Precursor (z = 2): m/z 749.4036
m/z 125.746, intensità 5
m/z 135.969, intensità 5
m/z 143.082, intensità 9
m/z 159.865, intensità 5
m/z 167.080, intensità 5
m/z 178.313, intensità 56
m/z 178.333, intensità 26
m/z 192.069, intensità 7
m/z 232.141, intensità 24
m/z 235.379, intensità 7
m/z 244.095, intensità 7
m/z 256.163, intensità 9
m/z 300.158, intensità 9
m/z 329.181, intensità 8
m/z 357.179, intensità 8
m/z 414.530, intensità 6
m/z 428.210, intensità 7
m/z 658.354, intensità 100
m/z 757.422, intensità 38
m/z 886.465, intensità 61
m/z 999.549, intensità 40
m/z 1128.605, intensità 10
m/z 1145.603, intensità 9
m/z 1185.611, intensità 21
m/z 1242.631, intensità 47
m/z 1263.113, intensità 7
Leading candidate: AALGGEIEVPTLDGR, confident
Modifications: none
Formula: C64H108N18O23
Precursor mass error: +6.1 ppm
Share of listed intensity explained: 69%
Backbone bonds with an ion: 8 of 14
Termini: one end was not made by the enzyme
Peak identities:
143.082	b2
232.141	y2
244.095	internal GGE
256.163	b3
300.158	internal GEI
357.179	internal LGGE
658.354	y6
757.422	y7
886.465	y8
999.549	y9
1185.611	y11
1242.631	y12

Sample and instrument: In vitro ubiquitinated recombinant DMC1 reduced with DTT, alkylated with acrylamide, FASP trypsin digestion; nanoLC (EASY-nLC 1200, C18) on Orbitrap Fusion Lumos, data-dependent HCD MS/MS. Conditions of this sample: organism: Arabidopsis thaliana; material: recombinant DMC1 protein purified from Escherichia coli; treatment: in vitro ubiquitination assay. The protease used was trypsin. The data come from Orbitrap Fusion Lumos.